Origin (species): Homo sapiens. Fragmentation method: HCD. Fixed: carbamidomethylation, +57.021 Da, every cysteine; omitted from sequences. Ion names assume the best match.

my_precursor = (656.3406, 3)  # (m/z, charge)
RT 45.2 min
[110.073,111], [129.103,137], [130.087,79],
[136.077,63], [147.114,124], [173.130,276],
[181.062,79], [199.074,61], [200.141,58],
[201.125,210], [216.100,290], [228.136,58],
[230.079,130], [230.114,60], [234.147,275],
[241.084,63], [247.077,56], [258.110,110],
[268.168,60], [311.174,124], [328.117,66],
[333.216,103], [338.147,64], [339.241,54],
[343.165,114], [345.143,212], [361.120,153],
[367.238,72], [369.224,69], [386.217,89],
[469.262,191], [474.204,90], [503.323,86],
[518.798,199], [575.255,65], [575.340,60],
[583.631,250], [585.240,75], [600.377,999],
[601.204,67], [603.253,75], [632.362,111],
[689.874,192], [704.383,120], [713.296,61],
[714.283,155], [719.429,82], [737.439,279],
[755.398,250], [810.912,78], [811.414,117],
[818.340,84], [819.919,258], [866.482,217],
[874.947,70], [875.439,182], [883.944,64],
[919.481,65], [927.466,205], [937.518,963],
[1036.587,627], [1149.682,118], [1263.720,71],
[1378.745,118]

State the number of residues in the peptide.
18 residues.

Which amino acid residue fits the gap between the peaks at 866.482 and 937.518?
Delta = 71.036; match: alanine (A) (residue mass 71.037).

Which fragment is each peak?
[(147.114, "y1 +K"), (234.147, "y2 +S"), (333.216, "y3 +V"), (503.323, "y5 +GL"), (600.377, "y6 +P"), (737.439, "y7 +H"), (369.224, "y7²⁺"), (866.482, "y8 +E"), (937.518, "y9 +A"), (469.262, "y9²⁺"), (1036.587, "y10 +V"), (518.798, "y10²⁺"), (1149.682, "y11 +L"), (575.340, "y11²⁺"), (1263.720, "y12 +N"), (632.362, "y12²⁺"), (1378.745, "y13 +D"), (689.874, "y13²⁺"), (755.398, "y14²⁺ +M"), (819.919, "y15²⁺ +E"), (883.944, "y16²⁺ +Q"), (927.466, "y17²⁺ +S"), (201.125, "b2 +IS"), (818.340, "b7"), (129.103, "y1-H2O"), (130.087, "y1-NH3"), (719.429, "y7-H2O"), (810.912, "y15-H2O²⁺"), (874.947, "y16-H2O²⁺"), (875.439, "y16-NH3²⁺"), (311.174, "b3-H2O"), (173.130, "a2"), (200.141, "internal NL-CO"), (216.100, "internal SQ"), (228.136, "internal NL"), (230.079, "internal DN"), (230.114, "internal QE-CO"), (247.077, "internal MD"), (258.110, "internal QE"), (268.168, "internal PGL"), (338.147, "internal AEH"), (343.165, "internal DNL"), (345.143, "internal SQE"), (361.120, "internal MDN"), (367.238, "internal PGLV"), (474.204, "internal MDNL"), (110.073, "imm(H)"), (811.414, "y15-H2O²⁺ isotope")]

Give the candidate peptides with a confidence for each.
ISQEMDNLVAEHPGLVSK, 0.99

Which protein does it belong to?
Carboxypeptidase A2 (CPA2, P48052), residues 129 to 146.

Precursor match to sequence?
That is an error of +8.6 ppm, since the calculated m/z is 656.3349.

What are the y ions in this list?
y1, y2, y3, y5, y6, y7, y8, y9, y10, y11, y12, y13, y14, y15, y16 and y17.

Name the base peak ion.
That peak, m/z 600.377, is y6: the last 6 residues (PGLVSK), charge 1+.